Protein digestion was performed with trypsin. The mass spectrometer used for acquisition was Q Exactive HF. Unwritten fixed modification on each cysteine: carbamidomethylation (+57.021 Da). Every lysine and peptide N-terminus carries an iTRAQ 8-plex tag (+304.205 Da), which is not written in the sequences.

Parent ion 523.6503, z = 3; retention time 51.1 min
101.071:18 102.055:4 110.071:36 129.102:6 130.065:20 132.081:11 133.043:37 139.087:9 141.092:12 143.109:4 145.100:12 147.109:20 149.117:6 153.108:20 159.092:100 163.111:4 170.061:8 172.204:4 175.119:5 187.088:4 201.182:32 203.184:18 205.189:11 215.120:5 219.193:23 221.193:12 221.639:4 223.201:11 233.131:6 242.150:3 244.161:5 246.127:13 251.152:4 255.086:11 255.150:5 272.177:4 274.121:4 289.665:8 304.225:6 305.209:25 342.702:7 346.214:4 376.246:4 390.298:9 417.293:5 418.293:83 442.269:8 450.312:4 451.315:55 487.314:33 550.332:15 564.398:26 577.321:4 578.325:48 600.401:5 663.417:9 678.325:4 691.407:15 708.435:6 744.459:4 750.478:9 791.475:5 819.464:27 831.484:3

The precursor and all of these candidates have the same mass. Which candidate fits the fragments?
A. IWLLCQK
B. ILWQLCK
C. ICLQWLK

C
Matched b and y ions: 2 for A, 2 for B and 7 for C.

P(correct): 98%
Peak assignments:
y1 451.315
y2 564.398
y3 750.478
b1 418.293
b2 578.325
b3 691.407
b4 819.464
a1 390.298
a2 550.332
a3 663.417
a4 791.475
internal LQ 242.150
internal CL-CO 246.127
internal CL 274.121
imm Q 101.071
imm C(cam) 133.043
imm W 159.092
cleaved tag 305.209